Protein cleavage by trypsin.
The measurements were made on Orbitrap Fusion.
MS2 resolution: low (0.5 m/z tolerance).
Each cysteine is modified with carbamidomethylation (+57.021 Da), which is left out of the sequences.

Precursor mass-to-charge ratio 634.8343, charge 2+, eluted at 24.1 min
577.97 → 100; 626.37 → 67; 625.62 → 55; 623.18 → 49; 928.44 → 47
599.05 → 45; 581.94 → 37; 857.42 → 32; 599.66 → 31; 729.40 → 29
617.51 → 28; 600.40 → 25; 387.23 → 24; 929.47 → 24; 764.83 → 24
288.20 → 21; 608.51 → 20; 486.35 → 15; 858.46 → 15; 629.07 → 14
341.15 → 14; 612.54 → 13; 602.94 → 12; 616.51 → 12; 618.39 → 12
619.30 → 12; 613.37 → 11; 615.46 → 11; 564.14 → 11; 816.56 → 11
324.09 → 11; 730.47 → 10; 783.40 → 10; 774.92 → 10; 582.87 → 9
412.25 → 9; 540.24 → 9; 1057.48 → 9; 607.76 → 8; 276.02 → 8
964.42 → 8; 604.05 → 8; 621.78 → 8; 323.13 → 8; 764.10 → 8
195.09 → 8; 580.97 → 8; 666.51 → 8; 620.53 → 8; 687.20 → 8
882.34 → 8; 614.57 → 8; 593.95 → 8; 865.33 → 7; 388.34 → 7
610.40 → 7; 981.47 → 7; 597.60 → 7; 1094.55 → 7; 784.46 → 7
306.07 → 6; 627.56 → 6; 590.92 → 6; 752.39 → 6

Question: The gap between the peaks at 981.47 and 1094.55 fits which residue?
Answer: Observed difference: 113.08. Matching residue: leucine or isoleucine (L/I). Residue mass: 113.08.

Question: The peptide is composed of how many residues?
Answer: The peptide has 11 residues.

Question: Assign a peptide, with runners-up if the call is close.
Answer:
1) NPEAQNEVVLR [0.99]

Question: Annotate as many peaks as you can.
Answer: 288.20 -> y2, 387.23 -> y3, 486.35 -> y4, 615.46 -> y5, 729.40 -> y6, 857.42 -> y7, 928.44 -> y8, 1057.48 -> y9, 577.97 -> y10^2+, 341.15 -> b3, 412.25 -> b4, 540.24 -> b5, 783.40 -> b7, 882.34 -> b8, 981.47 -> b9, 1094.55 -> b10, 195.09 -> b2-NH3, 323.13 -> b3-H2O, 324.09 -> b3-NH3, 865.33 -> b8-NH3, 964.42 -> b9-NH3, 625.62 -> parent-H2O^2+, 388.34 -> y3 13C, 730.47 -> y6 13C, 784.46 -> b7 13C, 858.46 -> y7 13C, 929.47 -> y8 13C

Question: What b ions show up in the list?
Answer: b3, b4, b5, b7, b8, b9 and b10.

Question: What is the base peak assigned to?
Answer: For m/z 577.97, the assignment is y10^2+: the last 10 residues (PEAQNEVVLR), charge 2+.

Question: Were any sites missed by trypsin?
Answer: Zero.